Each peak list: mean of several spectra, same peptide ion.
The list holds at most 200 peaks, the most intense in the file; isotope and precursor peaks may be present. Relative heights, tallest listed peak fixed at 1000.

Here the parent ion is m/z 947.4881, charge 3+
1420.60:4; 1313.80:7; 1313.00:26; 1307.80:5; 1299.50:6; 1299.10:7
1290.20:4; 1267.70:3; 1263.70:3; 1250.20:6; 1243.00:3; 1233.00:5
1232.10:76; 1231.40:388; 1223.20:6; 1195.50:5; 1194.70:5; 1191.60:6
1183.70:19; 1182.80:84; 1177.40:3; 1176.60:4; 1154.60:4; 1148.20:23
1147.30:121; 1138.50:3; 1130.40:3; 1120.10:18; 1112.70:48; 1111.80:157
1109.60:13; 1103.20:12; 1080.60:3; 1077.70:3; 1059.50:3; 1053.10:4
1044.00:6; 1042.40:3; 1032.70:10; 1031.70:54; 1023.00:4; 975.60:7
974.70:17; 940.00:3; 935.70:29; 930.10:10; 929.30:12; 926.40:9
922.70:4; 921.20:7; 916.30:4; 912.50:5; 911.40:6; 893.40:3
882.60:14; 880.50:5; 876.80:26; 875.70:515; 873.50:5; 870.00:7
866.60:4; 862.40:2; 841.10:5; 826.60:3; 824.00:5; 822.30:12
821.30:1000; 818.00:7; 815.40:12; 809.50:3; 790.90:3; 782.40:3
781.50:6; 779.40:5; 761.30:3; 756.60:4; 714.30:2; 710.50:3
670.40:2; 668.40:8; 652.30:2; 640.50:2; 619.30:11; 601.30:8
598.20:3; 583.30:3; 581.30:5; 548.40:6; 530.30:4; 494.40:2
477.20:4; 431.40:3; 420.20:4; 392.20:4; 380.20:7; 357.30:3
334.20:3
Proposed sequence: TDYPAAC(cam)NAIETLLINEAVLSSHLPK
Assignment confidence: 90%
Mods: carbamidomethylation on C7
Chemical formula: C125H202N32O41S
Monoisotopic mass: 2839.4426 Da
Source protein: Probable gamma-glutamyl phosphate reductase (pro1, Q9UT44)
Protein positions: 251-276
Organism: Schizosaccharomyces pombe
Stretches of unproven order: T1-D2, N8-K26
Peak assignments: 821.30: y23+++ | 875.70: y24+++ | 1231.40: y23++ | 1111.80: y20++ | 1147.30: y21++ | 1182.80: y22++ | 1031.70: y19++ | 1313.00: y24++

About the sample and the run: Sample species: Schizosaccharomyces pombe. Dissociation method: CID. Fragments were measured at unit resolution, so match them within 0.5 m/z.